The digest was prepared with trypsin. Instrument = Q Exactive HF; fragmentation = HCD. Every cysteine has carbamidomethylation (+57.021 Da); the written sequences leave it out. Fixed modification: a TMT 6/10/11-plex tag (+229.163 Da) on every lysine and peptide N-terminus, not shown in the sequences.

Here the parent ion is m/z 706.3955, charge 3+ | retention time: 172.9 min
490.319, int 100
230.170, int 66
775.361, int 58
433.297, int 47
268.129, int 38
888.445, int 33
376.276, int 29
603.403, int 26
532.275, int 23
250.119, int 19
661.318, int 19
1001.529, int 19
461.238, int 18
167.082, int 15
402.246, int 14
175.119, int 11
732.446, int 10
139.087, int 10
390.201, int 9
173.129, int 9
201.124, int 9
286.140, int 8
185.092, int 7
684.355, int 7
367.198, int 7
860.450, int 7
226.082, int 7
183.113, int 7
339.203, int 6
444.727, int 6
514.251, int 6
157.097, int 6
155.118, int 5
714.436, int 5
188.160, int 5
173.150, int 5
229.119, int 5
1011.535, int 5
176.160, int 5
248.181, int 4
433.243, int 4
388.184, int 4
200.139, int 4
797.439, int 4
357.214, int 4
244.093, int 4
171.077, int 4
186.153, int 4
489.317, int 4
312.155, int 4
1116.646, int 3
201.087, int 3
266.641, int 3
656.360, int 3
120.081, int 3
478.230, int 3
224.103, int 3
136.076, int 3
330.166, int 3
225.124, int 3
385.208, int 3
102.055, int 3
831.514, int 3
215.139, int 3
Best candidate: CAAENIIPSTVELGGK
Estimated confidence: very high, 99%
Mass error: +2.0 ppm; Bonds covered: 13 of 15; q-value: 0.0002
Fragment matches:
376.276  y1
433.297  y2
490.319  y3
603.403  y4
732.446  y5
831.514  y6
1116.646  y9
390.201  b1
461.238  b2
532.275  b3
661.318  b4
775.361  b5
888.445  b6
1001.529  b7
714.436  y5-H2O
433.243  a2
860.450  a6
157.097  internal PS-CO
167.082  internal PS-H2O
173.129  internal TV-CO
183.113  internal TV-H2O
185.092  internal PS
201.087  internal AE
201.124  internal TV
226.082  internal EN-H2O
229.119  internal VE
244.093  internal EN
268.129  internal PST-H2O
286.140  internal PST
312.155  internal TVE-H2O
330.166  internal TVE
385.208  internal PSTV
514.251  internal PSTVE
102.055  E immonium
230.170  intact tag